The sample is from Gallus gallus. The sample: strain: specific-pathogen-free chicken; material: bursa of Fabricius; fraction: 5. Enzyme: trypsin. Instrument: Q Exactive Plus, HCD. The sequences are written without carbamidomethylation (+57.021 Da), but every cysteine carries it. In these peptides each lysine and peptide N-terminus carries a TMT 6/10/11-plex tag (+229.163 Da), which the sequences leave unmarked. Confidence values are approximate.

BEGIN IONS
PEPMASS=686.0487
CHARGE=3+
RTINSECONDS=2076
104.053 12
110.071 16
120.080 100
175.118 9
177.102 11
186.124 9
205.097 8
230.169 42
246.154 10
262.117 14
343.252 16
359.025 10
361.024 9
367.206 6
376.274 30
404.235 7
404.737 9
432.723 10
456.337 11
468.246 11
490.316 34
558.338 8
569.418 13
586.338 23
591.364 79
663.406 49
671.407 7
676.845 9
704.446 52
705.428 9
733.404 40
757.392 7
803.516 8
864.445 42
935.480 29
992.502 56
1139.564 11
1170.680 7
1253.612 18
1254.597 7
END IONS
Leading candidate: LNEFMAGFNVITNK
Confidence: high
Modifications: only the fixed ones | Bond coverage: 12 of 13 | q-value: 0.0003 | Neutral mass: 2055.124 Da | Residues the ladder does not order: N2-E3
Fragment annotation:
mz,ion
376.274,y1
490.316,y2
591.364,y3
704.446,y4
803.516,y5
343.252,b1
586.338,b3
733.404,b4
864.445,b5
935.480,b6
992.502,b7
1139.564,b8
1253.612,b9
558.338,a3
177.102,int. GF-CO
205.097,int. GF
262.117,int. FN
104.053,imm M
120.080,imm F
230.169,cleaved tag